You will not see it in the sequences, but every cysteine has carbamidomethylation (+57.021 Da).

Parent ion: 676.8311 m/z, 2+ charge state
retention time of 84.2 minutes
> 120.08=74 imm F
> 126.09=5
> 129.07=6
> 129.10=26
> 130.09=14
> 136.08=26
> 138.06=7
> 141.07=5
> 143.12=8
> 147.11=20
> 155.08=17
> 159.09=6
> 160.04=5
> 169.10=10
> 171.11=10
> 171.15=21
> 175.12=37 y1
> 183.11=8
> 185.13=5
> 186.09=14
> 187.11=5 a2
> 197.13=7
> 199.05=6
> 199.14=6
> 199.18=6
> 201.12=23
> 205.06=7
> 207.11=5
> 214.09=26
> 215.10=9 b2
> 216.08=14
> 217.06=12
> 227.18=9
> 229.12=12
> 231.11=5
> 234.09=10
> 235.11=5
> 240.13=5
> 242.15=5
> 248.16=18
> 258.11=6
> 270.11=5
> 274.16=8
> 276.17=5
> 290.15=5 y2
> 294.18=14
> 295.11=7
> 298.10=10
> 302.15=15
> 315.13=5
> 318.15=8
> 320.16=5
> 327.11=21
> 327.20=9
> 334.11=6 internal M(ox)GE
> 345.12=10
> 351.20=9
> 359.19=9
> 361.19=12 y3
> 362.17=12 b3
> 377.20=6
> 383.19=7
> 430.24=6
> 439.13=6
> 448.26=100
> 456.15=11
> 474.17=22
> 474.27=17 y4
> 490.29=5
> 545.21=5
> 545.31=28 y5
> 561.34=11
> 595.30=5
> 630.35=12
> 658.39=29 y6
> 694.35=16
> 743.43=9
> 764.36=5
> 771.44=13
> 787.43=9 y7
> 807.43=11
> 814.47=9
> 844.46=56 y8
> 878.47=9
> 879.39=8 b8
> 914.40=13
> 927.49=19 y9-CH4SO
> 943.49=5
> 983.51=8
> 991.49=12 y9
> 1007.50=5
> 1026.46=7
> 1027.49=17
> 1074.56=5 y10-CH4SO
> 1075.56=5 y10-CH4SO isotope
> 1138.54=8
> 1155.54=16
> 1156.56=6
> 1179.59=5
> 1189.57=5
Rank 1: VDFM(ox)GEIALADR
Estimated probability: 0.99
PTMs: oxidation on M4
Elemental formula: C58H93N15O20S
Theoretical neutral mass: 1351.6442 Da
Precursor error: +2.5 ppm
Bond coverage: 10 of 11
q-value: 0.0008
Observed mass: 1351.648 Da

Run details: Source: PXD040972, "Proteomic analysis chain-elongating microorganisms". Cell pellets lysed by bead beating in TEAB/NaDOC/B-PER, TCA precipitation, reduction, alkylation, trypsin digestion, HLB SPE; nanoLC C18 (EASY-nLC 1200) with Q Exactive Plus Orbitrap, DDA top 10, label-free quantification. Sample details: organism: Clostridium kluyveri-dominated enrichment culture; material: cell pellet; medium: mineral medium. The peptides come from proteins digested with trypsin. Peptides were fragmented with HCD.